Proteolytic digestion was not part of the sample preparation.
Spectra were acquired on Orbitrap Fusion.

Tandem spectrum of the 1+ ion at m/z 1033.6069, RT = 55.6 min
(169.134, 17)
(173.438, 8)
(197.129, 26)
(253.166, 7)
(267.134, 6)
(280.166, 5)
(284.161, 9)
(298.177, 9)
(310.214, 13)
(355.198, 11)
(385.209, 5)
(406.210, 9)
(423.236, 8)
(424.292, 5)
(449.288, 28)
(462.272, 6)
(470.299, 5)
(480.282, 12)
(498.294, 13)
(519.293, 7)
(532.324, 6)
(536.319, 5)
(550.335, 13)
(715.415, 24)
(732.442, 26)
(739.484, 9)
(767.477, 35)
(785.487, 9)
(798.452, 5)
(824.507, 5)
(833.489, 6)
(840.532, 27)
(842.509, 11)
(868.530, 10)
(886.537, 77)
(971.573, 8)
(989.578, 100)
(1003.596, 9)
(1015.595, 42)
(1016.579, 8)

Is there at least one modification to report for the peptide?
No, there is none to report.

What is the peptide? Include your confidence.
ISTPVIRTF
Match probability: 0.99

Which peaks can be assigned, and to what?
1015.595,prec-H2O
767.477,b7
840.532,a8
732.442,y6
715.415,y6-NH3
498.294,b5
310.214,int. PVI
480.282,b5-H2O
868.530,b8
298.177,int. TPV
739.484,a7
423.236,y3
1016.579,prec-NH3
519.293,y4-NH3
267.134,y2
833.489,y7
385.209,int. STPV
536.319,y4
280.166,int. TPV-H2O
470.299,a5

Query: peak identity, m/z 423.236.
The annotation at m/z 423.236 is y3, which stands for the last 3 residues (RTF), charge 1+.

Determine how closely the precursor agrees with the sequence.
Calculated m/z: 1033.6041; error: +2.8 ppm.

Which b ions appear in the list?
b5, b7 and b8.

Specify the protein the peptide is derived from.
Constitutive coactivator of PPAR-gamma-like protein 1 (FAM120A, Q9NZB2), residues 989 to 997.